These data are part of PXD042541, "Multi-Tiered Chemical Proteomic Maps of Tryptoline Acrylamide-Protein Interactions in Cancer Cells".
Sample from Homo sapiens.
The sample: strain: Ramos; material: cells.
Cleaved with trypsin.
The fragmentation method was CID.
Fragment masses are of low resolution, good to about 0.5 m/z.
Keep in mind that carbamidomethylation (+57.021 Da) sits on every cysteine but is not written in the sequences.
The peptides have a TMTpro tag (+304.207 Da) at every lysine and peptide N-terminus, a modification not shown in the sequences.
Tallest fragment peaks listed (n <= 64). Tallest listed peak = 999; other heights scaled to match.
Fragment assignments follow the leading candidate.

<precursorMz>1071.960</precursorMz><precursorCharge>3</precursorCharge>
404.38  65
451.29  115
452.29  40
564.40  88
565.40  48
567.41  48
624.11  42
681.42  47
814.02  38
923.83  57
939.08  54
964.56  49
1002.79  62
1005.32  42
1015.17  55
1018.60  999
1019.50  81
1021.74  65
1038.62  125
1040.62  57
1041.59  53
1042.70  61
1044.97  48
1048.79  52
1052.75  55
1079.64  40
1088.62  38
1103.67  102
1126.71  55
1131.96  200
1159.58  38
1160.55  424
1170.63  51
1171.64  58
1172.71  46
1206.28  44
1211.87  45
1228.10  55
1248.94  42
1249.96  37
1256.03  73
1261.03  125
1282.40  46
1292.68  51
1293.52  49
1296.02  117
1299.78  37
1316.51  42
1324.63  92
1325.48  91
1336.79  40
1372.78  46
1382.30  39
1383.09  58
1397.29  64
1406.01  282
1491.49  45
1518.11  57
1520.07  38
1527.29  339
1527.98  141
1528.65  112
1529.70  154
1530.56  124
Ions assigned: y1 +K = 451.29, y4 +KEN = 1126.71, y17(2+) = 1296.02, y18(2+) +G = 1324.63, y19(2+) +Y = 1406.01, b1 +V = 404.38, b2 +Y = 567.41, b7 = 1038.62, b9 +PL = 1248.94, b10(2+) +L = 681.42, b14(2+) = 923.83, b17(2+) +IEK = 1261.03, b19(2+) +EN = 1382.30, y1 13C = 452.29, b9 13C = 1249.96
Suggested sequence: VYGPSTEPLLLLEEIEKENK (99%)
Molecular formula: C128[13C]21H244N26[15N]6O44
Calculated monoisotopic mass: 3212.8366 Da
Explained intensity: 21%
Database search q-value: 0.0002
From protein: NEDD4-binding protein 1 (N4BP1, O75113)
Residues: 370-389
Protein's organism: Homo sapiens
Neutral mass: 3212.858 Da